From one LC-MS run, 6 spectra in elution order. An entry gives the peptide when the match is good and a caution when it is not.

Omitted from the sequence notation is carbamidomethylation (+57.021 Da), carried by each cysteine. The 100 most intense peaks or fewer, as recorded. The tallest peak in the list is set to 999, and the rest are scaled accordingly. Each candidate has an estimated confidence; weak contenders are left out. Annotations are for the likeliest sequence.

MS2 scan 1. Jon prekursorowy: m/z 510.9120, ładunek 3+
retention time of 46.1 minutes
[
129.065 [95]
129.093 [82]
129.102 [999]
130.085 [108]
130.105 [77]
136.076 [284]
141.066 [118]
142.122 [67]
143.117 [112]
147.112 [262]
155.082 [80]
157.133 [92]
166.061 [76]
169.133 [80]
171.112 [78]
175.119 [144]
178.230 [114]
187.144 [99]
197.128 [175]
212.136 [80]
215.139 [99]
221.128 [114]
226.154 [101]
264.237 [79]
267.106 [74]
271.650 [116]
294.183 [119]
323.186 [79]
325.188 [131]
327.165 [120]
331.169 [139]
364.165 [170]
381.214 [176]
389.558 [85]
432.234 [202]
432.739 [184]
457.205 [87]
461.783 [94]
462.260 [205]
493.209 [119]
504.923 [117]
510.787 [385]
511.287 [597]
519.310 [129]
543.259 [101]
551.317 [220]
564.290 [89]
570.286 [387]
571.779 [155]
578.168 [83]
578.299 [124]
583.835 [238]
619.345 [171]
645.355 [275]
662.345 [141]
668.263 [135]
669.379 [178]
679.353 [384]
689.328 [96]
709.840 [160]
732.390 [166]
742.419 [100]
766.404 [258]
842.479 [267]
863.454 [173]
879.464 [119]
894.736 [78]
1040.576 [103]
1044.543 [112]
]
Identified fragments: 147.112 is y1 +K, 294.183 is y2 +F, 381.214 is y3 +S, 551.317 is y5 +GL, 766.404 is y7 +SQ, 863.454 is y8 +P, 432.234 is y8++, 668.263 is b6, 129.102 is y1-H2O, 130.085 is y1-NH3, 662.345 is y6-NH3, 457.205 is b5-H3PO4, 570.286 is b6-H3PO4, 130.105 is y1-H2O M+1, 432.739 is y8++ M+1
Rank 1: S[Phospho]KDSGLPSQGLSFK
Estimated probability: 50%
Not ruled out: SKDS[Phospho]GLPSQGLSFK (prob. 50%)

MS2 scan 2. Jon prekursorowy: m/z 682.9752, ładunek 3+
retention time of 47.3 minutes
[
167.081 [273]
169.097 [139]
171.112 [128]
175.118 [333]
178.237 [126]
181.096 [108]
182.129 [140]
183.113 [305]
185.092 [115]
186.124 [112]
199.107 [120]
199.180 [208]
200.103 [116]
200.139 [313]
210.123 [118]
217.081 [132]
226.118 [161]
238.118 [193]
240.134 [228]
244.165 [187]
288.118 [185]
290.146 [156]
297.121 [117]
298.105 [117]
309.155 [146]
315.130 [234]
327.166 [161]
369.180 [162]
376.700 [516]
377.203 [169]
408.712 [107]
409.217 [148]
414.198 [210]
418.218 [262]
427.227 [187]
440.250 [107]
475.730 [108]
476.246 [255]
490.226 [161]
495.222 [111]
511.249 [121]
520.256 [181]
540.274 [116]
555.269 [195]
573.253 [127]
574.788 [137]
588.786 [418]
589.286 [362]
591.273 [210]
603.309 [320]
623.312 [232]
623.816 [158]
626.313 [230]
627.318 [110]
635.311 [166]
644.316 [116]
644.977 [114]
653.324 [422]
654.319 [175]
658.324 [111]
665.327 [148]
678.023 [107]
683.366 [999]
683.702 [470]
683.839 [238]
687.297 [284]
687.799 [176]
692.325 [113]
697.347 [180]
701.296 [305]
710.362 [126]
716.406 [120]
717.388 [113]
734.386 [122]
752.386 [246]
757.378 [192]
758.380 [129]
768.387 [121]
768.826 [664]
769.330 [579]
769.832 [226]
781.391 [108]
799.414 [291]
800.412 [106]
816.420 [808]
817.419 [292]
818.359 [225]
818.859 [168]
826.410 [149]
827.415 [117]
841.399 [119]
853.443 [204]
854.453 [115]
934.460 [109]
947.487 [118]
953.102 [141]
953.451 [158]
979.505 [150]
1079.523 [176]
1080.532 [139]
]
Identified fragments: 175.118 is y1 +R, 290.146 is y2 +D, 490.226 is y4 +AE, 603.309 is y5 +L, 716.406 is y6 +L, 853.443 is y7 +H, 427.227 is y7++, 540.274 is y9++ +PE, 418.218 is y7-H2O++, 574.788 is y10-H3PO4++, 623.312 is y11-H3PO4++, 210.123 is b2-H2O, 687.297 is b7-NH3, 200.139 is a2, 623.816 is y11-H3PO4++ M+1, 854.453 is y7 M+1
Rank 1: QVNSTSSPS[Phospho]PEHLLAEDR
Estimated probability: 99%
Calculated monoisotopic mass: 2045.9055 Da

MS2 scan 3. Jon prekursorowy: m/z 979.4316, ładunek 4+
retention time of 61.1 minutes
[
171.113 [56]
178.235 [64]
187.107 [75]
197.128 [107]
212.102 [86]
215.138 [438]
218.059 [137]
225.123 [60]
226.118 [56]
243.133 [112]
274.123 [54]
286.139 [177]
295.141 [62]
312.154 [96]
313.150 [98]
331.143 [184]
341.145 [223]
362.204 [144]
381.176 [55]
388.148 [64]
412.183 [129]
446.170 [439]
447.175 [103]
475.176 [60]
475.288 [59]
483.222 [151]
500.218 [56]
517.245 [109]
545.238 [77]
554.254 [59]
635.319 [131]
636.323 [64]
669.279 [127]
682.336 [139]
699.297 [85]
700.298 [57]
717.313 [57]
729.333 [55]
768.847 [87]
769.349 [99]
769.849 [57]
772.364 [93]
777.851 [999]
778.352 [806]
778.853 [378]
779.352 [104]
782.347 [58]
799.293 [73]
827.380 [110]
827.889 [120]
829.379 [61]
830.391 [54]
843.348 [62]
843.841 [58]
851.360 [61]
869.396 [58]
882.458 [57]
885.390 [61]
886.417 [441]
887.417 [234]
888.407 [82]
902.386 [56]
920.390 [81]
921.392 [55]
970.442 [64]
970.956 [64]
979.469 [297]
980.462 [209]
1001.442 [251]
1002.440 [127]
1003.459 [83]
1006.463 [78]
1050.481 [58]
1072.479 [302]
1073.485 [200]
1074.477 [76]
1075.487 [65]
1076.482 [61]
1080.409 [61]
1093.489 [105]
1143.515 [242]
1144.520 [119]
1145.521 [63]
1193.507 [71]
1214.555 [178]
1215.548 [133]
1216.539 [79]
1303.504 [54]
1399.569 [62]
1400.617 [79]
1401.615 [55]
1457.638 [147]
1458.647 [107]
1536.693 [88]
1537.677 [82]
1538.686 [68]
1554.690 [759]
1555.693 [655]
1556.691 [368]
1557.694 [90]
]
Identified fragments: 362.204 is y3 +SQK, 475.288 is y4 +L, 635.319 is y5 +C, 772.364 is y6 +H, 829.379 is y7 +G, 886.417 is y8 +G, 1001.442 is y9 +D, 1072.479 is y10 +A, 1143.515 is y11 +A, 1214.555 is y12 +A, 1400.617 is y14 +GE, 1457.638 is y15 +G, 729.333 is y15++, 1554.690 is y16 +P, 777.851 is y16++, 827.380 is y17++ +V, 243.133 is b2 +EL, 717.313 is b7, 1536.693 is y16-H2O, 1537.677 is y16-NH3, 768.847 is y16-H2O++, 769.349 is y16-NH3++, 225.123 is b2-H2O, 312.154 is b3-H2O, 699.297 is b7-H2O, 869.396 is b9-H2O, 1006.463 is b10-H2O, 1093.489 is b11-H3PO4, 1399.569 is b13-NH3, 843.348 is b16-H2O++, 215.138 is a2, 171.113 is internal-VA, 197.128 is internal-VP, 212.102 is internal-PGG, 218.059 is internal-CG, 226.118 is internal-PQ, 274.123 is internal-LC, 286.139 is internal-DVA, 331.143 is internal-LCG, 341.145 is internal-PGGE, 388.148 is internal-SGQD, 412.183 is internal-PGGEA, 446.170 is internal-CGLD, 483.222 is internal-PGGEAA, 447.175 is internal-CGLD M+1, 636.323 is y5 M+1, 700.298 is b7-H2O M+1, 769.849 is y16-NH3++ M+1, 778.352 is y16++ M+1, 778.853 is y16++ M+2, 779.352 is y16++ M+3, 887.417 is y8 M+1, 1002.440 is y9 M+1, 1073.485 is y10 M+1, 1144.520 is y11 M+1, 1145.521 is y11 M+2, 1215.548 is y12 M+1, 1401.615 is y14 M+1, 1458.647 is y15 M+1, 1538.686 is y16-NH3 M+1, 1555.693 is y16 M+1, 1556.691 is y16 M+2, 1557.694 is y16 M+3
Rank 1: ELSSGQDVAHS[Phospho]PQESALCGLDVPGGEAAADGGHCLSQK
Estimated probability: 55%
Not ruled out: ELSSGQDVAHSPQES[Phospho]ALCGLDVPGGEAAADGGHCLSQK (prob. 40%)

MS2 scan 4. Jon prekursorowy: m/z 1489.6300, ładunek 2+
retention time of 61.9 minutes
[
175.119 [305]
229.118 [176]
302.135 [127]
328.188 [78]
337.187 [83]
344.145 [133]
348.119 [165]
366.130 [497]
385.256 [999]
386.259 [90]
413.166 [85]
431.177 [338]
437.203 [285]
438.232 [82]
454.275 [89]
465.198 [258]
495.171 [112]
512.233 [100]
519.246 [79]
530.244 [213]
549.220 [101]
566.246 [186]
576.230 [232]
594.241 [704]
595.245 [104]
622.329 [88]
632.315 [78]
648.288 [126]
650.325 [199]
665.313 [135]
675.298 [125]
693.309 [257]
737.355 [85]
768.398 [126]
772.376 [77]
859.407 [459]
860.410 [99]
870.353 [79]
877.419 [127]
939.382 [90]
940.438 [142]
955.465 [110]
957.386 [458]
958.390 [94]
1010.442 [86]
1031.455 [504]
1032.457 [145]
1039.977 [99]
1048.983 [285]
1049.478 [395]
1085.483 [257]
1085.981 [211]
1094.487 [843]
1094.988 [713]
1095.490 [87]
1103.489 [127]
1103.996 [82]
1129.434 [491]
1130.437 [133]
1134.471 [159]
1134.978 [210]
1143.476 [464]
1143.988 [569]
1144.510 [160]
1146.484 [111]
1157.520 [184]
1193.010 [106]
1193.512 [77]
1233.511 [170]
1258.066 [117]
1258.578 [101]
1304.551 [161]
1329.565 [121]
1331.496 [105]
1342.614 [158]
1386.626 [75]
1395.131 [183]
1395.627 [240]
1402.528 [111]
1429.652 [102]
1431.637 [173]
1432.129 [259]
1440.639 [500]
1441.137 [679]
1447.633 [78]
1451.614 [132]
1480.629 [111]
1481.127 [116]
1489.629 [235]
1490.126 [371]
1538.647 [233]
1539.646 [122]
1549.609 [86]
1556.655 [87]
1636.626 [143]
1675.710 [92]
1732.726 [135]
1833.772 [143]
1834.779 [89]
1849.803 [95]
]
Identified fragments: 175.119 is y1 +R, 385.256 is y3 +PL, 870.353 is y7, 957.386 is y8 +S, 1129.434 is y10 +GD, 1331.496 is y12 +SD, 1402.528 is y13 +A, 1549.609 is y14 +F, 1636.626 is y15 +S, 1143.476 is y22++, 1193.010 is y23++ +V, 366.130 is b3 +YSD, 465.198 is b4 +V, 594.241 is b5 +E, 693.309 is b6 +V, 1342.614 is b13, 1429.652 is b14 +S, 454.275 is y4-H3PO4, 772.376 is y7-H3PO4, 859.407 is y8-H3PO4, 939.382 is y8-H2O, 1031.455 is y10-H3PO4, 1146.484 is y11-H3PO4, 1233.511 is y12-H3PO4, 1304.551 is y13-H3PO4, 1451.614 is y14-H3PO4, 1538.647 is y15-H3PO4, 1675.710 is y16-H3PO4, 1732.726 is y17-H3PO4, 1833.772 is y18-H3PO4, 1010.442 is y20-H3PO4++, 1094.487 is y22-H3PO4++, 1134.471 is y22-H2O++, 348.119 is b3-H2O, 576.230 is b5-H2O, 675.298 is b6-H2O, 437.203 is a4, 566.246 is a5, 665.313 is a6, 1440.639 is prec-H3PO4++, 1480.629 is prec-H2O++, 1489.629 is prec++, 229.118 is internal-VE, 302.135 is internal-SDV, 328.188 is internal-VEV, 344.145 is internal-DVE, 431.177 is internal-SDVE, 386.259 is y3 M+1, 595.245 is b5 M+1, 860.410 is y8-H3PO4 M+1, 958.390 is y8 M+1, 1032.457 is y10-H3PO4 M+1, 1094.988 is y22-H3PO4++ M+1, 1095.490 is y22-H3PO4++ M+2, 1130.437 is y10 M+1, 1134.978 is y22-H2O++ M+1, 1143.988 is y22++ M+1, 1193.512 is y23++ M+1, 1441.137 is prec-H3PO4++ M+1, 1481.127 is prec-H2O++ M+1, 1490.126 is prec++ M+1, 1539.646 is y15-H3PO4 M+1, 1834.779 is y18-H3PO4 M+1
Rank 1: YSDVEVPASVTGHSFASDGDSGTCS[Phospho]PLR
Estimated probability: 95%
Calculated monoisotopic mass: 2977.2437 Da

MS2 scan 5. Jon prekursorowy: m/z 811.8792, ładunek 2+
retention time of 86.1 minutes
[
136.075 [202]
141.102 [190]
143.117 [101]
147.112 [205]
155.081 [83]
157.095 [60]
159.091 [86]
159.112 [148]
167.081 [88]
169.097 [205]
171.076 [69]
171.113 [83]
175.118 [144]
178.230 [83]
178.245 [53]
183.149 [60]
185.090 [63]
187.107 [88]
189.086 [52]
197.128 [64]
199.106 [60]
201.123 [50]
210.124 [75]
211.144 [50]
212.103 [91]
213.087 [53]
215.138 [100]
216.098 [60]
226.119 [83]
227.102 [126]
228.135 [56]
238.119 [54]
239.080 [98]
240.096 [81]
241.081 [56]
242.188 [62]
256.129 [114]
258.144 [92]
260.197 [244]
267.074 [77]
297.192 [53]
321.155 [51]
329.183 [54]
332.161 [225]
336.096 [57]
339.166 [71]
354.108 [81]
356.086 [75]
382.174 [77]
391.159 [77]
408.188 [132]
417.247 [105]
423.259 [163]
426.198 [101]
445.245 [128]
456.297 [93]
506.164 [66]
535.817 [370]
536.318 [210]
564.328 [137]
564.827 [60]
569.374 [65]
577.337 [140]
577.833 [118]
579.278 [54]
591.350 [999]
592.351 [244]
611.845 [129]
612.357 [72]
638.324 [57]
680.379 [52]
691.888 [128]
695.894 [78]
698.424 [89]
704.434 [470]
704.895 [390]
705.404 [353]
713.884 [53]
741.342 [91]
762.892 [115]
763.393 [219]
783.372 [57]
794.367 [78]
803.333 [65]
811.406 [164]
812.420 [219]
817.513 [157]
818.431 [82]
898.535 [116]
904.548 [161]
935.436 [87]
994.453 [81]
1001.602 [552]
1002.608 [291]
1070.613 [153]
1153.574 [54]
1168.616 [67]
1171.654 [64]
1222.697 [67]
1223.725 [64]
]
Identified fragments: 147.112 is y1 +K, 260.197 is y2 +L, 423.259 is y3 +Y, 591.350 is y5 +PA, 704.434 is y6 +L, 817.513 is y7 +I, 904.548 is y8 +S, 1001.602 is y9 +P, 267.074 is b2 +S[Phospho]V, 354.108 is b3 +S, 242.188 is y2-H2O, 1070.613 is y10-H3PO4, 535.817 is y10-H3PO4++, 169.097 is b2-H3PO4, 256.129 is b3-H3PO4, 336.096 is b3-H2O, 239.080 is a2, 762.892 is prec-H3PO4++, 157.095 is internal-PS-CO, 159.112 is internal-VS-CO, 167.081 is internal-PS-H2O, 171.076 is internal-ST-H2O, 183.149 is internal-LP-CO, 185.090 is internal-PS, 187.107 is internal-VS, 189.086 is internal-ST, 201.123 is internal-SI, 211.144 is internal-LP, 332.161 is internal-PAY, 356.086 is internal-STS[Phospho], 445.245 is internal-LPAY, 136.075 is immonium Y, 536.318 is y10-H3PO4++ M+1, 592.351 is y5 M+1, 1002.608 is y9 M+1
Rank 1: S[Phospho]VSTS[Phospho]PSILPAYLK
Estimated probability: 80%
Not ruled out: SVS[Phospho]TS[Phospho]PSILPAYLK (prob. 20%)

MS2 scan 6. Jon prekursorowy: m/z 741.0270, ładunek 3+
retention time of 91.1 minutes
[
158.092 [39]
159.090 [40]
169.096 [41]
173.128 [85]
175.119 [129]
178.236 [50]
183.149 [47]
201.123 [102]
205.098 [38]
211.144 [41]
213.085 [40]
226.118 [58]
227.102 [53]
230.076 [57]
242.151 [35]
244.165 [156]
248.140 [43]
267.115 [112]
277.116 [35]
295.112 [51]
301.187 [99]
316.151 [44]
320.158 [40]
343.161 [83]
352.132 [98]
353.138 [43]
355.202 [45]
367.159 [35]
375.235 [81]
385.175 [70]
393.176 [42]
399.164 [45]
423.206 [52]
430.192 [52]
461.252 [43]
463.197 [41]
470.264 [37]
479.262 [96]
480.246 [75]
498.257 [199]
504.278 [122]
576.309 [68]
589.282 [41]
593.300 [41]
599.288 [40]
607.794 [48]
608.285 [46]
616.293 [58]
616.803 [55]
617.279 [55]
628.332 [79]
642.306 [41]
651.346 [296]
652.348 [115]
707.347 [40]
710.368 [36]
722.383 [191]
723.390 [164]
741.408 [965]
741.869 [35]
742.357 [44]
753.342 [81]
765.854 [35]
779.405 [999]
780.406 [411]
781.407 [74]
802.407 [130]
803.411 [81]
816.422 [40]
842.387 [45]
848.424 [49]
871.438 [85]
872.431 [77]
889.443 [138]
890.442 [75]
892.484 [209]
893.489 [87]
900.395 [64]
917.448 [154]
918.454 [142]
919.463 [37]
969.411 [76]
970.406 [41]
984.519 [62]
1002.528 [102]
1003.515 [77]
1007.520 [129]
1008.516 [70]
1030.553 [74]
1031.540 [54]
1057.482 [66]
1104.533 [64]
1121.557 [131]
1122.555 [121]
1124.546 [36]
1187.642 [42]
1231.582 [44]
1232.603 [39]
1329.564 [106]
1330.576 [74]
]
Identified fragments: 175.119 is y1 +R, 375.235 is y3 +SL, 504.278 is y4 +E, 651.346 is y5 +F, 722.383 is y6 +A, 779.405 is y7 +G, 892.484 is y8 +L, 1007.520 is y9 +D, 1121.557 is y10 +N, 1329.564 is b12, 158.092 is y1-NH3, 1104.533 is y10-NH3, 479.262 is b5-H3PO4, 576.309 is b6-H3PO4, 802.407 is b8-H3PO4, 889.443 is b9-H3PO4, 969.411 is b9-H2O, 1002.528 is b10-H3PO4, 173.128 is internal-SL-CO, 201.123 is internal-SL, 227.102 is internal-PE, 230.076 is internal-ND, 242.151 is internal-LGA, 277.116 is internal-FE, 343.161 is internal-LND, 430.192 is internal-SLND, 652.348 is y5 M+1, 723.390 is y6 M+1, 780.406 is y7 M+1, 781.407 is y7 M+2, 803.411 is b8-H3PO4 M+1, 890.442 is b9-H3PO4 M+1, 893.489 is y8 M+1, 970.406 is b9-H2O M+1, 1008.516 is y9 M+1, 1122.555 is y10 M+1, 1330.576 is b12 M+1
Rank 1: [Gln->pyro-Glu]-QGLKS[Phospho]PPESLNDLGAFESLR
Estimated probability: 98%
Calculated monoisotopic mass: 2220.0464 Da

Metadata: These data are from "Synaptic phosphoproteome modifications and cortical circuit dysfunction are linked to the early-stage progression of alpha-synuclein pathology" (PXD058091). Organism: Mus musculus. The sample: strain: C57; material: sensorimotor cortex homogenate; treatment: alpha-synuclein preformed fibrils; time: 3 months post-injection; extract: phosphopeptide enrichment (PolyMAC). The digesting enzyme was trypsin. The spectra come from Orbitrap Fusion Lumos, and fragmentation was by HCD.